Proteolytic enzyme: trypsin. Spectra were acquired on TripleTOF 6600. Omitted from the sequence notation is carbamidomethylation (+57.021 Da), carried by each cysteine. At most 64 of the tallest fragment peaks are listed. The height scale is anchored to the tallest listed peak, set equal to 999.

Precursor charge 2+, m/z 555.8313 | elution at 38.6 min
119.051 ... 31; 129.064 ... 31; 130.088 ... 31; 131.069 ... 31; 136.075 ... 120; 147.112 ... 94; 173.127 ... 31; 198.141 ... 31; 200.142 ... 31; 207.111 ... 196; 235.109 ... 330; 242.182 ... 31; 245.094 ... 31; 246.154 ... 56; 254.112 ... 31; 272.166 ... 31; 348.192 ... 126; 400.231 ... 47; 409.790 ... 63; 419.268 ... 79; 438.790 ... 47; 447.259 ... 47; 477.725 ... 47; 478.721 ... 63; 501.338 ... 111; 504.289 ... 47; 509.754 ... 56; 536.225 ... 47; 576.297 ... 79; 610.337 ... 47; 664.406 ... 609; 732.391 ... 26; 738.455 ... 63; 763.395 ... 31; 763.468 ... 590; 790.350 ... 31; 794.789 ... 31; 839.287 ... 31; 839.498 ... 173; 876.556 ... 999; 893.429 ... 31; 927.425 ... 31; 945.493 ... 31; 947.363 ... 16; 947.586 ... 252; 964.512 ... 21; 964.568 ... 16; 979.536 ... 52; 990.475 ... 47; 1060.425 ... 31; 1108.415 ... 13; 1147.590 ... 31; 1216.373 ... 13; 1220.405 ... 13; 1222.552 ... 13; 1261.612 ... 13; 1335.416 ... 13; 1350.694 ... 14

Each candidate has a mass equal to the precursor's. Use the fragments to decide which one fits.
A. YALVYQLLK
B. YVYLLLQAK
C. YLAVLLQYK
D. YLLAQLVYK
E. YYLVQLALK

Best fit: A

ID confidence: 99%
Peak labels:
- y1-NH3, 130.088
- immonium Y, 136.075
- y1, 147.112
- a2, 207.111
- b2, 235.109
- b3, 348.192
- a4, 419.268
- y7²⁺, 438.790
- b4, 447.259
- y4, 501.338
- y5, 664.406
- y6, 763.468
- y7, 876.556
- y8, 947.586
- b8, 964.568